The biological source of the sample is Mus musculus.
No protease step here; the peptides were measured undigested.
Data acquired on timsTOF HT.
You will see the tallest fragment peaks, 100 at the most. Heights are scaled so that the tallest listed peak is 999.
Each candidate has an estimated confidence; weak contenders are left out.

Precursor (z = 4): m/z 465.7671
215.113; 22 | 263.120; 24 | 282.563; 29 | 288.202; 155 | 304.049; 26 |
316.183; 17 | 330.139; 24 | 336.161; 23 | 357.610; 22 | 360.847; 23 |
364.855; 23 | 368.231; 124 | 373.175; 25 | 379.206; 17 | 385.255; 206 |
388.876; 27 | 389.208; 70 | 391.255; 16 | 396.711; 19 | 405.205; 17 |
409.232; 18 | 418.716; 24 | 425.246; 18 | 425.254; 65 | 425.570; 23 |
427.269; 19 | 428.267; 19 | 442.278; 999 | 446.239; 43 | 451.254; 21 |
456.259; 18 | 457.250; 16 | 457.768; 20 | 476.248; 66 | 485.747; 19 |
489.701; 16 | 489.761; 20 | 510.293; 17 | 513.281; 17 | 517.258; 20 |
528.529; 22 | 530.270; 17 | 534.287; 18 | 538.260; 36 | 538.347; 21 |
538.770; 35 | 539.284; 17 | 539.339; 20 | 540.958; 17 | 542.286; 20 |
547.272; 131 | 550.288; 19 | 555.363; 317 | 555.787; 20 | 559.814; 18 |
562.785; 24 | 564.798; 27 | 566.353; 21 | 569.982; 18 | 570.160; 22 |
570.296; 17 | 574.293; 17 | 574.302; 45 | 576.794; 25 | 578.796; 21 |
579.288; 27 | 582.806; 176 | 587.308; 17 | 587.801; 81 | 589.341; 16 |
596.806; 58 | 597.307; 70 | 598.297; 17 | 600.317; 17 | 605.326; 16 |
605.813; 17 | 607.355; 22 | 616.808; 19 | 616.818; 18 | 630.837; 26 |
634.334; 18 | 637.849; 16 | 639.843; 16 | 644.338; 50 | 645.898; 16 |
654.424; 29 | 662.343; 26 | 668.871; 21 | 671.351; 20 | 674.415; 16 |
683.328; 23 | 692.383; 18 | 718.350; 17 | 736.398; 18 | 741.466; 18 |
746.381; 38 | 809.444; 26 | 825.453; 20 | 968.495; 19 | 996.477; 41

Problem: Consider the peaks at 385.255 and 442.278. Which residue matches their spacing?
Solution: Peak-to-peak difference 57.023; matches glycine (G), residue mass 57.021.

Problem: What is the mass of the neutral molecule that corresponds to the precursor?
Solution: Result 1859.039 Da; calc: (m/z − 1.00728) × 4.

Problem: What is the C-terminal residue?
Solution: Arginine [R].

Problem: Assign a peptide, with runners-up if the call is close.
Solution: IPSYKWKTDSVIGPIR
Est. probability: 0.99

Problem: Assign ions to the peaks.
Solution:
288.202  y2
368.231  y3-NH3
379.206  b6-H2O(2+)
385.255  y3
425.254  y4-NH3
442.278  y4
476.248  int PSYK
555.363  y5
589.341  b5
644.338  b11-H2O(2+)
654.424  y6
741.466  y7
825.453  y14(2+)

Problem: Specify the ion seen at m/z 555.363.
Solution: m/z 555.363 is due to y5, that is, the last 5 residues (IGPIR), charge 1+.

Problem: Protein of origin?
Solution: CUB and zona pellucida-like domain-containing protein 1 (Cuzd1, P70412), residues 524 to 539.